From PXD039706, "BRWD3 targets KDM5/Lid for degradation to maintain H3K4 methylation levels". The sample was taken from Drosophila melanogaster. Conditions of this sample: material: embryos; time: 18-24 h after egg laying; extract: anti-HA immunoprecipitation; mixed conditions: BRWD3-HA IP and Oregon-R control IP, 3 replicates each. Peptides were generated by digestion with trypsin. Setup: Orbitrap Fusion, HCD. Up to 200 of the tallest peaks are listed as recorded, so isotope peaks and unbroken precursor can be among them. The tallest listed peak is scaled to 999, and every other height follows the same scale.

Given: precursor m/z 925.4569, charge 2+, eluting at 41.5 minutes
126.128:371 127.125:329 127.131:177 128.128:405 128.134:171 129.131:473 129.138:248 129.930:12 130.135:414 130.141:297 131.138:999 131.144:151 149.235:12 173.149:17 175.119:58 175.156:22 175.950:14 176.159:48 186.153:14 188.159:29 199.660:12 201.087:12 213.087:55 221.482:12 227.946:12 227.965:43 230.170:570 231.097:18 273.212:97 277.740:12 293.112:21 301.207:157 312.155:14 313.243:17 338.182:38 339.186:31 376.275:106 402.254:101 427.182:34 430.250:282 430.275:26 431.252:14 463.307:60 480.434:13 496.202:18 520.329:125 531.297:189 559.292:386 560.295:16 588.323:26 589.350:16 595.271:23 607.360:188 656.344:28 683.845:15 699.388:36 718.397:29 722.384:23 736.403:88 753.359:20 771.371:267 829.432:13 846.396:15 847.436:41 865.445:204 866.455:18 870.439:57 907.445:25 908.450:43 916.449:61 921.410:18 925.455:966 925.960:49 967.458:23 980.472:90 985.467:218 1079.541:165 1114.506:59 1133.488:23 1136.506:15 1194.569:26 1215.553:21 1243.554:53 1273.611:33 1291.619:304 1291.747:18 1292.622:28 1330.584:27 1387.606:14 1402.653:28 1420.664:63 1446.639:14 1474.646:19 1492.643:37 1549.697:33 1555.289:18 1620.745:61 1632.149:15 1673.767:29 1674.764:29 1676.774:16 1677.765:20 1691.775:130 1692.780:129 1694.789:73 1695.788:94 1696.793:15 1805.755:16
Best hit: (tmt)-AEEPDVDEESGSK(tmt) 0.99
Mods: a TMT 6/10/11-plex tag on the N-terminus and a TMT 6/10/11-plex tag on K13; Explained intensity: 86%; Cleavages seen: 12 of 12; Protein's organism: Drosophila melanogaster; Precursor neutral mass: 1848.899 Da
Fragment annotation: reporter ion 126.128, reporter ion 127.125, reporter ion 127.131, reporter ion 128.128, reporter ion 128.134, reporter ion 129.131, reporter ion 129.138, reporter ion 130.135, reporter ion 130.141, reporter ion 131.138, reporter ion 131.144, int PD 213.087, cleaved tag 230.170, a(1) 273.212, b(1) 301.207, int PDV 312.155, y(1) 376.275, a(2) 402.254, int PDVD 427.182, b(2) 430.250, b(2) isotope 431.252, y(2) 463.307, y(3) 520.329, a(3) 531.297, b(3) 559.292, b(3) isotope 560.295, y(4)-H2O 589.350, y(4) 607.360, b(4) 656.344, y(5)-H2O 718.397, y(5) 736.403, b(5)-H2O 753.359, b(5) 771.371, y(6)-H2O 847.436, y(6) 865.445, y(6) isotope 866.455, b(6) 870.439, prec-H2O^2+ 916.449, prec^2+ 925.455, prec^2+ isotope 925.960, b(7)-H2O 967.458, y(7) 980.472, b(7) 985.467, y(8) 1079.541, b(8) 1114.506, y(9) 1194.569, a(9) 1215.553, b(9) 1243.554, y(10)-H2O 1273.611, y(10) 1291.619, y(10) isotope 1292.622, b(10) 1330.584, b(11) 1387.606, y(11)-H2O 1402.653, y(11) 1420.664, a(12) 1446.639, b(12) 1474.646, y(12) 1549.697